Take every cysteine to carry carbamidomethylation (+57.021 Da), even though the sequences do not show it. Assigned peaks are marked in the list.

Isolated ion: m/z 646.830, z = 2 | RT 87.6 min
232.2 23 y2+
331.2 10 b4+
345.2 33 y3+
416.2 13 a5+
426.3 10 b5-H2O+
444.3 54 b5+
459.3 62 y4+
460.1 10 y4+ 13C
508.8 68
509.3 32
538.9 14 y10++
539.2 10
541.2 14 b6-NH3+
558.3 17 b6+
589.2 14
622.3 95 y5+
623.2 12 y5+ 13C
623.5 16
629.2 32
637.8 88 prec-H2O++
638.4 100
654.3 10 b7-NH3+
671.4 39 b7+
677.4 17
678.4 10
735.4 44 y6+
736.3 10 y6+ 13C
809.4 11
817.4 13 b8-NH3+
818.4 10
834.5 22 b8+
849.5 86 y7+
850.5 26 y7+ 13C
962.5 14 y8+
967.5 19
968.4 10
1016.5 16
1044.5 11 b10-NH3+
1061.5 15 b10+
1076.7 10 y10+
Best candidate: DTGGLNLYNLGR - 0.99
PTMs: none
Calculated monoisotopic mass: 1291.6521 Da
Matched intensity: 68%
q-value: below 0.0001
Organism: Prymnesium parvum

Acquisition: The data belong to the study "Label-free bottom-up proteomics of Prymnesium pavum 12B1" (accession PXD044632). Taxonomy: Prymnesium parvum. Experimental condition: strain: 12B1; material: lyophilized cell pellet; extract: tryptic peptides (urea/SDS lysate). Proteolysis: trypsin. Spectra were acquired by CID fragmentation; the instrument was Orbitrap Fusion. Fragment tolerance: 0.5 m/z.